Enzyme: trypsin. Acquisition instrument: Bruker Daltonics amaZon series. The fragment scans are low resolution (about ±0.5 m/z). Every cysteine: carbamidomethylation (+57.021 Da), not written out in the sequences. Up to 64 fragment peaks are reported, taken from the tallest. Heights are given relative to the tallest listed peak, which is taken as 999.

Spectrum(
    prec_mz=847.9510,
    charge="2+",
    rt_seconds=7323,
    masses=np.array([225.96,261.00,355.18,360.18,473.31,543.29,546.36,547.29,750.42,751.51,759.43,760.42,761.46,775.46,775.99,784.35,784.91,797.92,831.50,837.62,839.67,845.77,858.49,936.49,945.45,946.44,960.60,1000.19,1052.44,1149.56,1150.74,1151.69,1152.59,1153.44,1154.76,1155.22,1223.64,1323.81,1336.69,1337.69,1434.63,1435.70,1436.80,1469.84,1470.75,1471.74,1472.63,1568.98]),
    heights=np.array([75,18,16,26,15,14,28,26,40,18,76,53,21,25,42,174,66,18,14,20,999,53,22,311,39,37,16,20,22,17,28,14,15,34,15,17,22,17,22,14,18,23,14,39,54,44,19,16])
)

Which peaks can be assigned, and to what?
360.18,y3 +VNK
546.36,y4 +W
750.42,y6 +GF
936.49,y8 +VS
1223.64,y11 +ATD
1469.84,y13 +FV
784.35,y14^2 +P
759.43,b7
858.49,b8 +V
945.45,b9 +S
1149.56,b11 +GF
751.51,y6 13C

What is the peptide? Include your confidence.
KPFVATDVSGFWVNK - 0.99

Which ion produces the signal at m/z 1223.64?
The peak at m/z 1223.64 belongs to y11, i.e. the last 11 residues (ATDVSGFWVNK), charge 1+.

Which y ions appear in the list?
y3, y4, y6, y8, y11, y13 and y14.